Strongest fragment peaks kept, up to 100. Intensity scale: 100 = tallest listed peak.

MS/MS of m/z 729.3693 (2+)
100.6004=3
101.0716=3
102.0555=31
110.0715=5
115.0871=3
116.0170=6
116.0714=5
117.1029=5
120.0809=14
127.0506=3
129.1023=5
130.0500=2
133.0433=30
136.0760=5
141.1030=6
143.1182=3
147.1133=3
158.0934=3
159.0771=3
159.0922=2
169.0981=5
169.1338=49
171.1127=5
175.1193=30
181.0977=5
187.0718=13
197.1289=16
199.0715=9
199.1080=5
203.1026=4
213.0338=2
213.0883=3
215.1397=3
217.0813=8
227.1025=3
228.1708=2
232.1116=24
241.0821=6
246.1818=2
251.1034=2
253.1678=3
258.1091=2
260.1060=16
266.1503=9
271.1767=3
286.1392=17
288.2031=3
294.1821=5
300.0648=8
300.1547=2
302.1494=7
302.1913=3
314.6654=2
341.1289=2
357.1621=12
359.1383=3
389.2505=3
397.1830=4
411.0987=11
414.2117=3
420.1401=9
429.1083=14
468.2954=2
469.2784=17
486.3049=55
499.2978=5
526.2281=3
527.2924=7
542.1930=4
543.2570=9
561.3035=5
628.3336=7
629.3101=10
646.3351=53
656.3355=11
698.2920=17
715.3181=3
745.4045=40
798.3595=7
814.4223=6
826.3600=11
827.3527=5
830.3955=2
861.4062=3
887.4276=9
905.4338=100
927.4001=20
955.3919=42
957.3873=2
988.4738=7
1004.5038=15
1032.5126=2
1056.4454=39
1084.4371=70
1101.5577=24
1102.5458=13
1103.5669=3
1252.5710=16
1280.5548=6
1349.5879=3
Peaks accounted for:
ion	m/z
y1 +K	147.11
y2 +V	246.18
y4 +WE	561.30
y8	887.43
y9 +T	988.47
y10 +L	1101.56
b2 +DA	187.07
b3 +V	286.14
b7	628.33
y1-H2O	129.10
y2-H2O	228.17
a2	159.08
immonium E	102.06
immonium W	159.09
Leading candidate: DAVALTGGPDWEVK (confidence 0.90)
Mods: none; Calculated monoisotopic mass: 1456.7198 Da; Precursor mass error: +2.9 ppm; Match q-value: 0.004; Order not shown by the fragments: D1-A2, G8-D10, W11-E12

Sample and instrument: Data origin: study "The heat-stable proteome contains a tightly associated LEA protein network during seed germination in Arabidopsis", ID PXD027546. This sample is of Arabidopsis thaliana origin. Sample conditions: strain: Col-0; genotype: wild type; extract: heat-stable protein fraction. Cleaved with trypsin. Instrument = Q Exactive HF; fragmentation = HCD.